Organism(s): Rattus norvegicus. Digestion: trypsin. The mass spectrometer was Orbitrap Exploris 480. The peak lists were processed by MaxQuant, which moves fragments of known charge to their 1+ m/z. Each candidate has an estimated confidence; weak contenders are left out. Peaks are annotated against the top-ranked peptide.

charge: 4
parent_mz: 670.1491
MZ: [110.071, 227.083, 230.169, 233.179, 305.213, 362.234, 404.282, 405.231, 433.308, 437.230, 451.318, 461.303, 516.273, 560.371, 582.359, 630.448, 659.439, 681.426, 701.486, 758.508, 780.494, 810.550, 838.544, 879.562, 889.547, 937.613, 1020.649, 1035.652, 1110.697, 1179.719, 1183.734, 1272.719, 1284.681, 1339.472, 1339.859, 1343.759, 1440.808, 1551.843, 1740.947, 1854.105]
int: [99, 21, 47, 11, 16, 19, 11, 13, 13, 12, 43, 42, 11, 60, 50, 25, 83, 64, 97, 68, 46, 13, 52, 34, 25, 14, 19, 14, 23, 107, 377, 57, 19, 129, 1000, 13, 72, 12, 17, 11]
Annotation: 1272.719 -> y8 | 1343.759 -> y9 | 1440.808 -> y10 | 1740.947 -> y13 | 404.282 -> b1 | 630.448 -> b3 | 701.486 -> b4 | 838.544 -> b5 | 937.613 -> b6 | 1551.843 -> y11-NH3 | 1020.649 -> b7-H2O | 810.550 -> a5 | 110.071 -> immonium H | 305.213 -> whole tag
What it could be:
#1 (tmtpro)-VILAHVTAQPAPNPEDLK(tmtpro)R (90%)
Modified residues: a TMTpro tag on the N-terminus and a TMTpro tag on K18
Elemental formula: C108[13C]14H203N29[15N]4O33
Mass error: +3.8 ppm
Backbone bonds with an ion: 8 of 18
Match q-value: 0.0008
Organism: Bos taurus
Stretches of unproven order: T7-Q9, P12-R19